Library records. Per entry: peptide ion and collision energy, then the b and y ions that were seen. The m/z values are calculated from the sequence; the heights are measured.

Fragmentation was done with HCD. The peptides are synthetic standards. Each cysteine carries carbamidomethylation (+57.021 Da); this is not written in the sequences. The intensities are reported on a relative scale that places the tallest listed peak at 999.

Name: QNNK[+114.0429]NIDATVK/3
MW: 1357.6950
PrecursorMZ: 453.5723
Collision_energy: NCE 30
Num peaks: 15
147.113 230 y1
243.109 30 b2
246.181 140 y2
300.148 30 b4 2+
323.692 40 y6 2+
347.229 130 y3
357.152 90 b3
418.266 290 y4
501.783 40 y8 2+
533.293 999 y5
558.804 100 y9 2+
599.290 50 b4
646.377 250 y6
713.333 40 b5
760.420 190 y7

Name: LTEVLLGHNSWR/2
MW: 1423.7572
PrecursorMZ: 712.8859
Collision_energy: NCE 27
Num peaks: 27
175.119 60 y1
215.139 100 b2
344.182 230 b3
361.198 30 y2
378.680 20 y6 2+
435.222 40 y7 2+
443.250 340 b4
448.230 50 y3
491.764 110 y8 2+
541.299 160 y9 2+
556.334 210 b5
562.273 130 y4
605.820 230 y10 2+
656.344 210 y11 2+
669.418 60 b6
699.332 220 y5
726.440 20 b7
756.354 999 y6
863.499 40 b8
869.438 629 y7
977.541 20 b9
982.522 440 y8
1064.573 20 b10
1081.590 130 y9
1210.633 110 y10
1250.653 20 b11
1311.680 20 y11

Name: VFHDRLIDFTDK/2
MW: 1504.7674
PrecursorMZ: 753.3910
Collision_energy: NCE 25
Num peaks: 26
147.113 210 y1
247.144 30 b2
262.140 270 y2
363.187 190 y3
384.203 60 b3
498.767 60 b8 2+
499.230 160 b4
504.280 20 y8 2+
510.256 999 y4
572.301 90 b9 2+
622.825 70 b10 2+
625.283 190 y5
630.323 380 y10 2+
655.331 30 b5
680.338 360 b11 2+
703.857 90 y11 2+
738.367 40 y6
768.415 50 b6
881.499 240 b7
996.526 929 b8
1007.552 150 y8
1122.579 70 y9
1143.595 160 b9
1244.642 150 b10
1259.638 50 y10
1359.669 240 b11

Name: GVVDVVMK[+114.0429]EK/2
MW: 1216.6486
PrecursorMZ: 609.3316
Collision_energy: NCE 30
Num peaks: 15
147.113 70 y1
157.097 360 b2
256.166 180 b3
371.193 370 b4
424.239 50 y6 2+
470.261 230 b5
518.293 270 y3
531.287 150 y8 2+
569.329 40 b6
649.334 689 y4
700.370 20 b7
748.402 979 y5
847.471 360 y6
962.498 999 y7
1061.566 390 y8

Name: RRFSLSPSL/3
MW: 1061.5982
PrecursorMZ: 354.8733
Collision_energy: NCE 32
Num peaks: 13
132.102 390 y1
157.108 30 b2 2+
230.643 30 b3 2+
274.159 220 b4 2+
313.210 10 b2
330.701 200 b5 2+
374.217 999 b6 2+
422.743 110 b7 2+
466.259 100 b8 2+
547.310 20 b4
660.394 100 b5
747.426 20 b6
844.479 30 b7

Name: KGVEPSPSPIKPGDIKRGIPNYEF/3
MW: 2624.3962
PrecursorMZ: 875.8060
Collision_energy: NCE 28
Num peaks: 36
166.086 145 y1
186.124 66 b2
285.192 184 b3
295.129 53 y2
414.235 618 b4
440.232 53 b9 2+
458.192 39 y3
511.287 66 b5
598.320 145 b6
609.348 66 b12 2+
618.840 79 y10 2+
669.288 552 y5
695.372 171 b7
751.914 26 b15 2+
753.391 842 y13 2+
782.404 421 b8
815.962 39 b16 2+
817.438 263 y14 2+
894.012 53 b17 2+
922.523 184 b18 2+
979.065 697 b19 2+
992.541 815 b10
995.495 39 y8
1014.549 184 y18 2+
1058.065 79 y19 2+
1084.613 158 b21 2+
1106.592 999 y20 2+
1120.636 460 b11
1123.589 79 y9
1166.145 184 b22 2+
1171.113 158 y21 2+
1220.647 39 y22 2+
1230.666 66 b23 2+
1236.674 92 y10
1249.158 118 y23 2+
1505.775 131 y13

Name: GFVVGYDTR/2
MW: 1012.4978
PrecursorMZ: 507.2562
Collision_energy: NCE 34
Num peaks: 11
175.119 80 y1
205.097 659 b2
276.167 879 y2
304.166 410 b3
355.677 20 y6 2+
391.194 50 y3
403.234 10 b4
554.257 90 y4
611.278 999 y5
710.347 849 y6
809.415 240 y7

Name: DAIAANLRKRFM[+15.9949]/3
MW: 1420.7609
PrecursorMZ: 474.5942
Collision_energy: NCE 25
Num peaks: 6
187.071 160 b2
300.155 60 b3
490.777 20 y7 2+
526.295 180 y8 2+
561.814 999 y9 2+
618.356 549 y10 2+

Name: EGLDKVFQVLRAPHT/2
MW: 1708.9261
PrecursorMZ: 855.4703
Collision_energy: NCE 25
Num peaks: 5
354.177 333 y3
581.315 333 y5
648.383 333 y11 2+
795.941 999 b14 2+
1068.595 333 y9

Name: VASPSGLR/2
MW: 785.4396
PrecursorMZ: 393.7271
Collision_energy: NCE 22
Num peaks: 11
171.113 559 b2
175.119 10 y1
258.145 220 b3
265.158 360 y5 2+
308.674 579 y6 2+
345.224 40 y3
432.257 120 y4
442.230 10 b5
529.309 619 y5
616.341 999 y6
687.378 340 y7